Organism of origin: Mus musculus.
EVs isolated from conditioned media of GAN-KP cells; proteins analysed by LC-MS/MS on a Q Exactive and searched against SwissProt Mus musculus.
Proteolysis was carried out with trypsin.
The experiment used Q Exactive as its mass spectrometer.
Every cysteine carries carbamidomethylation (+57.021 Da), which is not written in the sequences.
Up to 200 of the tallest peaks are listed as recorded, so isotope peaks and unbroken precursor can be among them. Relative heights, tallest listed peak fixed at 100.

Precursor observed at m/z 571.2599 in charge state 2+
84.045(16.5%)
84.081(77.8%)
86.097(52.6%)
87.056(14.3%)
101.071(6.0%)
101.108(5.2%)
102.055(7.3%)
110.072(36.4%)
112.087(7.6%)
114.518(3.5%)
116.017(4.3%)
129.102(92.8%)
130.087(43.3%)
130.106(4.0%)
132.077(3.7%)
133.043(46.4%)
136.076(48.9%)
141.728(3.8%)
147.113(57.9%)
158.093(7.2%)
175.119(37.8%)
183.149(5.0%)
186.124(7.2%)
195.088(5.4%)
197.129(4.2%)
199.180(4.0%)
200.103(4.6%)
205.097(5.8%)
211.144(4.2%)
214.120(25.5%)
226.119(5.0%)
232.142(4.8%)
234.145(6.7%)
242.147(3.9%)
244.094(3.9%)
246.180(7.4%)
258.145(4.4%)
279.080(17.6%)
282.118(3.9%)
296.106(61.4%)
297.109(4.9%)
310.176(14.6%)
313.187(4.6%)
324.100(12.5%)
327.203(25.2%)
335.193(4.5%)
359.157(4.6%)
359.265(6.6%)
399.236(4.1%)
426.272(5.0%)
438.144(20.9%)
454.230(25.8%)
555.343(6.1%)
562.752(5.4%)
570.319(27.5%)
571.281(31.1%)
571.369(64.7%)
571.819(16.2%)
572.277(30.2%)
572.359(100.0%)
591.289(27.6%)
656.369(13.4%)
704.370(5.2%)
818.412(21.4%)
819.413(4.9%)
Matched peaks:
147.113,y(1)
310.176,y(2)
454.230,y(4)
591.289,y(5)
704.370,y(6)
818.412,y(7)
324.100,b(2)
438.144,b(3)
129.102,y(1)-H2O
130.087,y(1)-NH3
133.043,a(1)
296.106,a(2)
562.752,p-NH3 2+
195.088,internal HG
282.118,internal HGS
84.081,immonium K-NH3
86.097,immonium L/I
87.056,immonium N
101.108,immonium K
110.072,immonium H
136.076,immonium Y
130.106,y(1)-H2O 13C
297.109,a(2) 13C
819.413,y(7) 13C
Likeliest peptide: CYNIHGSYK
Assignment confidence: high
Other contenders: none
PTMs: only the fixed ones
Formula: C50H72N14O15S
Calculated monoisotopic mass: 1140.5022 Da
Explained intensity: 55%
Neutral mass: 1140.505 Da